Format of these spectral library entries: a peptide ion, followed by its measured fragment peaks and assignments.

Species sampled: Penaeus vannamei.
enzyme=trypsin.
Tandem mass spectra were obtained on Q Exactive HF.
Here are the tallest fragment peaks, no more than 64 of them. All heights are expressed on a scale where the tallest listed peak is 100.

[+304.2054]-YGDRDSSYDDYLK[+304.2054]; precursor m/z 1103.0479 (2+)
	136.0750 = 12 = imm(Y)
	143.1006 = 17
	143.1101 = 7
	145.0989 = 32
	145.1103 = 9
	163.1101 = 11
	175.1180 = 13
	188.1088 = 12
	188.1492 = 4
	201.1817 = 100
	203.1842 = 5
	215.1182 = 5
	219.1916 = 55
	219.8804 = 7
	219.9015 = 10
	233.1323 = 7
	305.2086 = 15 = tag ion
	319.1710 = 14
	362.1694 = 5
	440.2775 = 6 = a1
	451.3138 = 45 = y1
	468.2701 = 11 = b1
	473.2946 = 6
	539.2914 = 15
	564.3945 = 7 = y2
	640.3196 = 14 = b3
	657.3596 = 6
	670.4370 = 9
	682.3042 = 5 = b9(2+)
	685.4141 = 5
	724.2782 = 5
	727.4585 = 16 = y3
	728.4709 = 6
	730.8163 = 7 = b10-H2O(2+)
	739.8118 = 21 = b10(2+)
	814.4495 = 7
	821.3378 = 8 = b11(2+)
	839.3072 = 7
	842.4895 = 7 = y4
	884.5193 = 7
	894.4194 = 5 = b5-NH3
	911.4450 = 12 = b5
	993.9439 = 8
	994.4475 = 11
	1004.5170 = 44
	1060.4987 = 13
	1086.5206 = 9
	1087.4956 = 5
	1094.5253 = 8 = parent-NH3(2+)
	1260.4149 = 5
	1345.6028 = 5 = b9-H2O
	1347.5820 = 4
	1363.5989 = 26 = b9
	1406.6462 = 7
	1478.6278 = 40 = b10
	1755.7662 = 6
	1771.7949 = 5
	1772.7820 = 11
	1882.9017 = 6
	1883.8794 = 5
	1900.8715 = 21
	1986.8916 = 6
	1988.8557 = 5
	2062.9761 = 5
Certainty: 0.99

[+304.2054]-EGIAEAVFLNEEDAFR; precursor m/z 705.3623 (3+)
	102.0553 = 25 = imm(E)
	110.0717 = 21
	136.0756 = 18
	141.0932 = 10
	143.1011 = 8
	145.1002 = 12
	147.1098 = 10
	149.1160 = 5
	156.0770 = 8
	158.0812 = 8
	159.0910 = 7
	160.0880 = 11
	163.0977 = 7
	163.1110 = 7
	175.1189 = 36 = y1
	201.0872 = 28 = AE internal
	201.1829 = 20
	203.1831 = 8
	219.1928 = 21
	221.1944 = 11
	223.2012 = 6
	228.1340 = 5 = LN internal
	233.1645 = 18 = FL-CO internal
	244.0927 = 11 = NE internal
	253.0793 = 18
	261.1594 = 6 = FL internal
	263.1389 = 25
	272.1227 = 7 = AEA internal
	305.1615 = 6 = y2-NH3
	305.2092 = 14
	322.1869 = 8 = y2
	323.2187 = 12
	338.2004 = 8
	393.2240 = 43 = y3
	402.7222 = 26
	434.2521 = 19 = b1
	438.2403 = 15
	451.3151 = 20
	461.2947 = 12
	491.2777 = 24 = b2
	508.2518 = 18 = y4
	529.2707 = 7
	564.4006 = 6
	576.3655 = 11 = a3
	604.3596 = 51 = b3
	637.2939 = 21 = y5
	675.3978 = 42 = b4
	748.3236 = 8 = y6-H2O
	766.3352 = 19 = y6
	803.4385 = 6
	804.4393 = 72 = b5
	863.3531 = 19 = y7-NH3
	875.4761 = 100 = b6
	880.3782 = 63 = y7
	891.3517 = 7
	946.5481 = 6 = a7
	974.5433 = 44 = b7
	975.5608 = 21
	993.4662 = 34 = y8
	1121.6208 = 13 = b8
	1122.6060 = 7
	1123.5194 = 8
	1140.5323 = 40 = y9
	1239.6018 = 7 = y10
Certainty: 0.99

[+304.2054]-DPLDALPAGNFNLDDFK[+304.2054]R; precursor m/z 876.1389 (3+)
	110.0715 = 15
	130.0653 = 5
	136.0756 = 26
	139.0863 = 5
	141.0924 = 6
	143.1010 = 11
	143.1101 = 5
	145.1001 = 18
	145.1100 = 6
	147.1096 = 6
	149.1160 = 6
	157.0964 = 4
	159.0914 = 8
	160.0867 = 3
	161.1104 = 4
	163.1110 = 9
	169.0969 = 5
	175.1195 = 13 = y1
	183.1495 = 7
	201.1820 = 34
	203.1835 = 8
	205.1905 = 6
	211.1436 = 5
	219.1922 = 28
	221.1942 = 8
	223.2002 = 5
	253.0787 = 22
	300.1548 = 3 = LDA internal
	305.2082 = 15
	323.2181 = 8
	326.1710 = 14 = PLD internal
	340.1591 = 3 = PAGN internal
	369.2118 = 3
	376.2436 = 7
	377.7461 = 8 = y3(2+)
	397.2077 = 16 = PLDA internal
	404.2783 = 5
	412.7288 = 5
	418.2908 = 16
	419.2362 = 6
	420.2374 = 100 = b1
	435.2614 = 6 = y4(2+)
	442.2679 = 4
	448.2473 = 9
	451.3152 = 15
	482.3004 = 4
	510.2974 = 4
	512.2364 = 6
	604.3520 = 4
	745.4039 = 13 = b4
	754.4825 = 7 = y3
	765.4102 = 3 = y10(2+)
	816.4402 = 14 = b5
	832.4203 = 4
	840.9334 = 4 = y12-NH3(2+)
	849.4461 = 20 = y12(2+)
	869.5220 = 6 = y4
	870.4924 = 4
	929.5251 = 13 = b6
	984.5442 = 4 = y5
	1104.1003 = 7 = y17(2+)
	1161.6166 = 3
	1211.6813 = 4 = y7
	1697.8860 = 14 = y12
Certainty: 0.99